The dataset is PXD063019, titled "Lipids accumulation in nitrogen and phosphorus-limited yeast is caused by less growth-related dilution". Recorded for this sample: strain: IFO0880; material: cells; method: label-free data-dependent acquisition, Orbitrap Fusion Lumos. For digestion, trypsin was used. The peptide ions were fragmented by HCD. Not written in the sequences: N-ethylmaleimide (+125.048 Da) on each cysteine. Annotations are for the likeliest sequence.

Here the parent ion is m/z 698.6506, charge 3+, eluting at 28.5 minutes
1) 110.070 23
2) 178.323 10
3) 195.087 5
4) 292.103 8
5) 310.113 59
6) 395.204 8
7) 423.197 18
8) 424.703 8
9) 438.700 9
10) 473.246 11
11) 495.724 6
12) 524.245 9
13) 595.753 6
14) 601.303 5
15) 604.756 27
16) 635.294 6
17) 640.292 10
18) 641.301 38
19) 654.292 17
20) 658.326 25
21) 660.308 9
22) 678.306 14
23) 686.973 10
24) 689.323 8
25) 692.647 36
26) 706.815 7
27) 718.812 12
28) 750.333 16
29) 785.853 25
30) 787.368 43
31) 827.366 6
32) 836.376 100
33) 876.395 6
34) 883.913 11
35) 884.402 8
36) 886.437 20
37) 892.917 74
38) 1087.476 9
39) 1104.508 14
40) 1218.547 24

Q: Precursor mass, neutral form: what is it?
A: 2092.930 Da, found by subtracting 1.00728 from the m/z and multiplying the difference by 3.

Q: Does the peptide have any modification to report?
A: Yes. Modification entry: dioxidation on W11.

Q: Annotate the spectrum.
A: 110.070 H immonium, 195.087 internal GH, 292.103 b3-H2O, 310.113 b3, 395.204 a4, 423.197 b4, 438.700 b9++, 473.246 y5, 495.724 b10++, 524.245 b5, 595.753 b11-H2O++, 601.303 y6, 604.756 b11++, 641.301 y7-NH3, 654.292 b12++, 658.326 y7, 660.308 y19+++, 678.306 y12++, 692.647 p-H2O+++, 706.815 y13++, 718.812 b13++, 750.333 y14++, 785.853 y15++, 787.368 y8, 827.366 y16-H2O++, 836.376 y16++, 876.395 b9, 883.913 y17-H2O++, 884.402 y17-NH3++, 886.437 y9, 892.917 y17++, 1087.476 y10-NH3, 1104.508 y10, 1218.547 y11

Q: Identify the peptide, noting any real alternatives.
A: DGHLTASGHNW(diox)VEGQGSGPR (prob. 0.90)